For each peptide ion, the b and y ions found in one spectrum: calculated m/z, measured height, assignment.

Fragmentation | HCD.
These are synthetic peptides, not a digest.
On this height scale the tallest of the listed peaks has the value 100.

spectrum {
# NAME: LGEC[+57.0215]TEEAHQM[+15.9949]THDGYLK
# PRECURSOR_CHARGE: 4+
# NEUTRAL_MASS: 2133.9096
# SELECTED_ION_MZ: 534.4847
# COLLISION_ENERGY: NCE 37
Peak|Peak m/z|I(rel)|assignment
1|147.113|100|y1
2|171.113|70|b2
3|260.197|35|y2
4|300.155|13|b3
5|480.282|76|y4
6|595.309|33|y5
7|623.288|46|y10++
8|658.806|33|y11++
9|723.328|20|y12++
10|732.367|24|y6
11|787.849|19|y13++
12|833.415|20|y7
13|838.373|55|y14++
14|918.388|14|y15++
15|980.451|15|y8
16|1108.509|12|y9
}

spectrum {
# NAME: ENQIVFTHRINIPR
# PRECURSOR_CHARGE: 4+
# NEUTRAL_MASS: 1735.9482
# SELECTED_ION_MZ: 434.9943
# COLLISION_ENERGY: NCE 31
Peak|Peak m/z|I(rel)|assignment
1|175.119|13|y1
2|244.093|2|b2
3|272.172|7|y2
4|302.519|4|y7+++
5|336.202|6|y8+++
6|372.151|4|b3
7|384.746|7|y6++
8|385.224|23|y9+++
9|418.247|26|y10+++
10|453.275|33|y7++
11|455.942|3|y11+++
12|485.235|2|b4
13|485.243|2|b8++
14|499.299|4|y4
15|503.799|74|y8++
16|577.333|100|y9++
17|612.383|3|y5
18|626.867|39|y10++
19|683.409|5|y11++
}

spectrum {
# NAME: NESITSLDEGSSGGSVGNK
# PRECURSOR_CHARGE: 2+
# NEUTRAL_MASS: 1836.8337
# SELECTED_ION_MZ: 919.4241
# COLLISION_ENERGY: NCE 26
Peak|Peak m/z|I(rel)|assignment
1|147.113|6|y1
2|244.093|54|b2
3|261.156|5|y2
4|318.177|42|y3
5|331.125|31|b3
6|417.246|13|y4
7|444.209|14|b4
8|504.278|7|y5
9|545.257|28|b5
10|561.299|10|y6
11|618.321|18|y7
12|632.289|8|b6
13|697.823|8|y15++
14|705.353|24|y8
15|745.373|12|b7
16|754.365|7|y16++
17|792.385|17|y9
18|797.881|13|y17++
19|849.406|57|y10
20|860.400|10|b8
21|862.403|4|y18++
22|978.449|38|y11
23|989.442|10|b9
24|1046.464|4|b10
25|1093.476|100|y12
26|1133.496|4|b11
27|1206.560|36|y13
28|1277.549|1|b13
29|1293.592|63|y14
30|1394.639|87|y15
31|1507.724|9|y16
32|1520.671|2|b16
33|1594.755|10|y17
}

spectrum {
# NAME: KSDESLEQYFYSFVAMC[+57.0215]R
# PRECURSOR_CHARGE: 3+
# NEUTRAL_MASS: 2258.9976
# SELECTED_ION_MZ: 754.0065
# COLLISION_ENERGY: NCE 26
Peak|Peak m/z|I(rel)|assignment
1|175.119|13|y1
2|335.150|6|y2
3|392.186|5|y6++
4|395.185|4|b7++
5|466.190|49|y3
6|517.233|9|y8++
7|537.227|100|y4
8|540.746|14|b9++
9|614.280|21|b10++
10|636.296|81|y5
11|660.320|9|b6
12|695.812|7|b11++
13|739.328|17|b12++
14|783.364|51|y6
15|789.362|18|b7
16|870.396|92|y7
17|897.915|4|b15++
18|917.421|48|b8
19|1033.459|60|y8
20|1080.484|53|b9
21|1180.528|18|y9
22|1227.553|32|b10
23|1390.616|5|b11
24|1477.648|5|b12
}

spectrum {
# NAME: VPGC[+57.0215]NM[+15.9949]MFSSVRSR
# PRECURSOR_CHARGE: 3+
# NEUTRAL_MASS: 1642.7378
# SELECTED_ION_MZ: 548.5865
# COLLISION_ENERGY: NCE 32
Peak|Peak m/z|I(rel)|assignment
1|175.119|10|y1
2|197.128|4|b2
3|346.196|2|y6++
4|419.730|4|y7++
5|558.768|11|y9++
6|615.790|19|y10++
7|695.805|16|y11++
8|724.316|100|y12++
9|772.842|44|y13++
10|838.453|3|y7
}

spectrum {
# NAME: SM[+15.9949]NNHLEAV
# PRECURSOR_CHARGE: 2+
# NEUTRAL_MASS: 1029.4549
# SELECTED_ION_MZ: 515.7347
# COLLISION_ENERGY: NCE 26
Peak|Peak m/z|I(rel)|assignment
1|118.086|43|y1
2|189.123|73|y2
3|235.075|21|b2
4|300.613|2|b5++
5|318.166|4|y3
6|349.118|2|b3
7|357.155|9|b6++
8|421.677|64|b7++
9|431.250|3|y4
10|457.195|77|b8++
11|463.161|1|b4
12|472.219|3|y8++
13|568.309|5|y5
14|600.219|16|b5
15|682.352|4|y6
16|713.304|22|b6
17|796.395|37|y7
18|842.346|100|b7
19|913.383|70|b8
20|943.430|1|y8
}

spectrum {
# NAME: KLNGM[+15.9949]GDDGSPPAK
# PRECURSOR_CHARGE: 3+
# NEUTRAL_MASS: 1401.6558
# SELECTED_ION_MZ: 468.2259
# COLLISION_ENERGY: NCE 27
Peak|Peak m/z|I(rel)|assignment
1|147.113|5|y1
2|206.631|19|y4++
3|207.129|4|b4++
4|218.150|4|y2
5|242.186|5|b2
6|250.147|3|y5++
7|278.658|1|y6++
8|280.647|7|b5++
9|309.157|1|b6++
10|315.203|19|y3
11|336.172|1|y7++
12|356.229|8|b3
13|366.671|3|b7++
14|412.255|100|y4
15|413.251|29|b4
16|424.184|3|b8++
17|452.695|2|b9++
18|495.713|1|y10++
19|496.211|3|b10++
20|499.287|14|y5
21|524.224|1|y11++
22|556.309|31|y6
23|560.286|8|b5
24|581.246|1|y12++
25|593.264|1|b12++
26|617.308|7|b6
27|671.336|37|y7
28|732.334|9|b7
29|786.363|4|y8
30|843.384|7|y9
31|847.361|4|b8
32|904.383|7|b9
33|991.415|3|b10
}

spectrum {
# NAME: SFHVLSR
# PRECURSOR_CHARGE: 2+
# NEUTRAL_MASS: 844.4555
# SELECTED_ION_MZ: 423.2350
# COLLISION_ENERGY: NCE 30
Peak|Peak m/z|I(rel)|assignment
1|175.119|8|y1
2|235.108|3|b2
3|262.151|6|y2
4|306.185|100|y5++
5|372.167|20|b3
6|375.235|41|y3
7|379.719|8|y6++
8|471.235|3|b4
9|474.303|67|y4
10|584.319|1|b5
11|611.362|43|y5
12|758.431|1|y6
}

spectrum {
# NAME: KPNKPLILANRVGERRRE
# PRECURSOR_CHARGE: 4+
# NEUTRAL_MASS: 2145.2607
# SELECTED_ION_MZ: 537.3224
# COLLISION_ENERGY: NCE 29
Peak|Peak m/z|I(rel)|assignment
1|148.060|11|y1
2|226.155|10|b2
3|304.162|2|y2
4|308.686|27|y4++
5|340.198|8|b3
6|396.261|3|b7++
7|451.252|1|y7++
8|452.592|1|y11+++
9|468.293|5|b4
10|560.332|36|y14+++
11|563.009|2|b15+++
12|603.031|13|y15+++
13|615.043|2|b16+++
14|621.842|1|y10++
15|641.045|30|y16+++
16|673.396|100|y17+++
17|678.384|3|y11++
18|765.959|10|b14++
19|839.995|11|y14++
}

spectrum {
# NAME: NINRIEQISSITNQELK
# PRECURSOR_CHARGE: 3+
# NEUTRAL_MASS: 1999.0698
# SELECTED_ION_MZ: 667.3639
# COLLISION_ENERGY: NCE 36
Peak|Peak m/z|I(rel)|assignment
1|147.113|11|y1
2|228.134|12|b2
3|260.197|12|y2
4|370.706|5|b6++
5|389.239|8|y3
6|434.735|10|b7++
7|498.278|14|b4
8|517.298|8|y4
9|611.362|12|b5
10|631.341|22|y5
11|732.389|66|y6
12|740.405|59|b6
13|845.473|17|y7
14|868.464|100|b7
15|886.979|8|y15++
16|932.505|28|y8
17|981.548|10|b8
18|1019.537|42|y9
19|1068.580|4|b9
20|1132.621|4|y10
21|1155.612|6|b10
}

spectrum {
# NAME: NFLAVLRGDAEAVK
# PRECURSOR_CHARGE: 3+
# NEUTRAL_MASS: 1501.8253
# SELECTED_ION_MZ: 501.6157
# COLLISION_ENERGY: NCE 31
Peak|Peak m/z|I(rel)|assignment
1|147.113|15|y1
2|246.181|6|y2
3|262.119|14|b2
4|317.218|5|y3
5|375.203|9|b3
6|423.227|2|y8++
7|446.261|1|y4
8|479.769|12|y9++
9|517.298|4|y5
10|529.304|20|y10++
11|564.822|92|y11++
12|621.364|100|y12++
13|689.346|2|y7
14|694.898|10|y13++
15|958.532|1|y9
16|1057.579|1|b10
17|1057.600|1|y10
18|1128.637|1|y11
}

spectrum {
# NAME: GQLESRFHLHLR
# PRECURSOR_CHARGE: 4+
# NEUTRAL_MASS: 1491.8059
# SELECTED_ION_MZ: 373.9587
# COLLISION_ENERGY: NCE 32
Peak|Peak m/z|I(rel)|assignment
1|175.119|44|y1
2|186.087|22|b2
3|213.135|43|y3++
4|269.677|19|y4++
5|288.203|48|y2
6|299.171|1|b3
7|326.863|1|y7+++
8|338.206|9|y5++
9|355.874|26|y8+++
10|398.888|14|y9+++
11|411.740|6|y6++
12|425.262|100|y3
13|436.583|14|y10+++
14|440.239|4|b11+++
15|489.791|4|y7++
16|533.307|60|y8++
17|538.346|46|y4
18|597.828|67|y9++
19|603.312|2|b10++
20|654.370|1|y10++
21|675.405|9|y5
22|822.473|5|y6
}

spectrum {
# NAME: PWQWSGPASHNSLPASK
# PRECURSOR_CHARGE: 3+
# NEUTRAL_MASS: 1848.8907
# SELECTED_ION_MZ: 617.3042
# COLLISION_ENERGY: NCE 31
Peak|Peak m/z|I(rel)|assignment
1|147.113|41|y1
2|234.145|30|y2
3|284.139|100|b2
4|305.182|6|y3
5|402.235|83|y4
6|412.198|58|b3
7|427.230|15|y8++
8|470.746|13|y9++
9|554.791|17|y11++
10|583.302|44|y12++
11|598.277|13|b4
12|602.351|15|y6
13|626.818|60|y13++
14|668.297|11|b12++
15|716.394|28|y7
16|719.857|84|y14++
17|724.839|9|b13++
18|773.365|19|b14++
19|783.887|39|y15++
20|839.383|8|b7
21|853.453|18|y8
22|876.926|22|y16++
23|1108.575|8|y11
24|1252.628|12|y13
25|1438.707|6|y14
}